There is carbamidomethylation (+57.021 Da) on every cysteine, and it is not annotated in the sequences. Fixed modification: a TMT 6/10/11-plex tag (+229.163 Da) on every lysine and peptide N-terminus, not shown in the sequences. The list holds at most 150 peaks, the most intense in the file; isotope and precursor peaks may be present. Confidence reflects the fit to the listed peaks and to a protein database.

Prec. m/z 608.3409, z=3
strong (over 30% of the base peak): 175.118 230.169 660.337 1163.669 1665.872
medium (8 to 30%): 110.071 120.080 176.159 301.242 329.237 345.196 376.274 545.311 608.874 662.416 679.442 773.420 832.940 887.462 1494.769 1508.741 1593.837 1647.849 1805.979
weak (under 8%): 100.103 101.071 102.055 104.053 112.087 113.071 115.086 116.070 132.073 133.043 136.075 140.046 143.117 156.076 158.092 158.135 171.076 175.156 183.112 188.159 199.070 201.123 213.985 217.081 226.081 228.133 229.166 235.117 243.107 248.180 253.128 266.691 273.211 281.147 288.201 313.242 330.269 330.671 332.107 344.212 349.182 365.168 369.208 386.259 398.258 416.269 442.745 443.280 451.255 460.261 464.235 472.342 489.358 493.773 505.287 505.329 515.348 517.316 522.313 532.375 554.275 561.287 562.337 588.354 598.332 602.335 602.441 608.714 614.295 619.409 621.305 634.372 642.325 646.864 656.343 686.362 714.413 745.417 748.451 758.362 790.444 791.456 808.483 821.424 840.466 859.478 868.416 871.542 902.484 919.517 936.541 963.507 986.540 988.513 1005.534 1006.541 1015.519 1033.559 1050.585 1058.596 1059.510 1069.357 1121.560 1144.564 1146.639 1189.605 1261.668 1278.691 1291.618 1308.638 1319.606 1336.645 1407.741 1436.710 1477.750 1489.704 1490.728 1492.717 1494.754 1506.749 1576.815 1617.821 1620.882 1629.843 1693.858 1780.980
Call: VSEDLNQEFKR - 0.99
PTMs: only the fixed ones
Monoisotopic mass: 1821.9991 Da
Explained intensity: 50%
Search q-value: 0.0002
Protein's organism: Nematostella vectensis
Neutral mass: 1822.001 Da
Stretches of unproven order: none
Labelled peaks: 101.071 (Q immonium), 102.055 (E immonium), 112.087 (R-NH3 immonium), 120.080 (F immonium), 158.092 (y(1)-NH3), 175.118 (y(1)), 199.070 (internal SE-H2O), 217.081 (internal SE), 228.133 (internal LN), 230.169 (whole tag), 243.107 (internal NQ), 266.691 (y(2) 2+), 301.242 (a(1)), 329.237 (b(1)), 332.107 (internal SED), 398.258 (b(2)-H2O), 416.269 (b(2)), 460.261 (y(5)-NH3 2+), 505.329 (internal FK), 515.348 (y(2)-NH3), 517.316 (a(3)), 532.375 (y(2)), 545.311 (b(3)), 602.335 (p-H2O 3+), 634.372 (internal EFK), 642.325 (b(4)-H2O), 660.337 (b(4)), 662.416 (y(3)-NH3), 679.442 (y(3)), 773.420 (b(5)), 791.456 (y(4)-NH3), 808.483 (y(4)), 887.462 (b(6)), 919.517 (y(5)-NH3), 936.541 (y(5)), 1015.519 (b(7)), 1033.559 (y(6)-NH3), 1050.585 (y(6)), 1144.564 (b(8)), 1146.639 (y(7)-NH3), 1163.669 (y(7)), 1261.668 (y(8)-NH3), 1278.691 (y(8)), 1407.741 (y(9)), 1477.750 (y(10)-NH3), 1494.769 (y(10))

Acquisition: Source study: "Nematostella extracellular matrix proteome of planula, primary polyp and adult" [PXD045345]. Organism(s): Nematostella vectensis. The sample: material: decellularized mesoglea (extracellular matrix). Protease used: trypsin. Measured on Q Exactive.